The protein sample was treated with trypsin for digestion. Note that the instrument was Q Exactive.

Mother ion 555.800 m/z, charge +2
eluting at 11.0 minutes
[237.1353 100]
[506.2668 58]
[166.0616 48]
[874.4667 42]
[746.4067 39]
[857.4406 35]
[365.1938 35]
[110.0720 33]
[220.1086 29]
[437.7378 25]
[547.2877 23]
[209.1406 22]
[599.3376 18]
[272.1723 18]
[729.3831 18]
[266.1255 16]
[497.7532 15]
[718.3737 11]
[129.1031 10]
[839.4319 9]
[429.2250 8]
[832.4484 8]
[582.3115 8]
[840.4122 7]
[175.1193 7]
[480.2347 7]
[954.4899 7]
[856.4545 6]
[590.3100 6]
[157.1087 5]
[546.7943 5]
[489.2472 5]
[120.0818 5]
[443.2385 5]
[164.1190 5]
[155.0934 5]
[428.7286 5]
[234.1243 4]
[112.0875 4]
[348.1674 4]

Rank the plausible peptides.
VHQFGGGRPR [0.99]

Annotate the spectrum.
237.1353,b(2)
506.2668,y(9)++
874.4667,y(8)
746.4067,y(7)
857.4406,y(8)-NH3
365.1938,b(3)
110.0720,immonium H
437.7378,y(8)++
547.2877,precursor-NH3++
209.1406,a(2)
599.3376,y(6)
272.1723,y(2)
729.3831,y(7)-NH3
266.1255,int HQ
497.7532,y(9)-NH3++
839.4319,b(8)
429.2250,y(8)-NH3++
582.3115,y(6)-NH3
175.1193,y(1)
157.1087,y(1)-H2O
546.7943,precursor-H2O++
120.0818,immonium F
112.0875,immonium R-NH3
348.1674,b(3)-NH3

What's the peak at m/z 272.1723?
Identity of m/z 272.1723: y(2) - the last 2 residues (PR), charge 1+.

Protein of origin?
J domain-containing protein (FUG_LOCUS55185, A0A2H3G7M6, Gibberella zeae), residues 195 to 204.